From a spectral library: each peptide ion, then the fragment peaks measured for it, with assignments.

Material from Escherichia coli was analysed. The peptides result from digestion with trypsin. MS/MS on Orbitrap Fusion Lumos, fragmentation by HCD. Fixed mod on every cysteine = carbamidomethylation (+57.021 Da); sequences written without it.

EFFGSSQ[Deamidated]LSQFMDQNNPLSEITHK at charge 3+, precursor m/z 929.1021
178.288 [0.18]
231.114 [0.24]
249.124 [0.71] (a2)
259.109 [0.16] (b2-H2O)
277.119 [0.55] (b2)
385.221 [0.16] (y3)
406.178 [0.28] (b3-H2O)
424.189 [0.10] (b3)
462.763 [0.14] (y8++)
463.200 [0.19] (b4-H2O)
532.221 [0.11]
550.232 [0.20] (b5-H2O)
698.349 [0.13] (y12++)
714.381 [0.18] (y6)
763.870 [0.11] (y13++)
831.395 [0.14]
836.735 [0.15]
837.066 [0.54] (y22+++)
868.732 [0.10]
901.434 [0.15] (y15++)
917.095 [0.21]
923.100 [0.40] (parent-H2O+++)
924.518 [0.42] (y8)
944.950 [0.62] (y16++)
1001.492 [0.46] (y17++)
1038.561 [0.13] (y9)
1066.016 [0.31] (y18++)
1109.036 [0.20]
1109.532 [0.67] (y19++)
1153.048 [0.39] (y20++)
1181.063 [0.25]
1181.559 [1.00] (y21++)
1245.550 [0.20]
1246.587 [0.13] (y22-NH3++)
1254.595 [0.17]
1255.093 [0.81] (y22++)
1280.663 [0.10] (y11)
1395.689 [0.15] (y12)
1526.731 [0.13] (y13)
1673.797 [0.11] (y14)
Chance of being right: 99%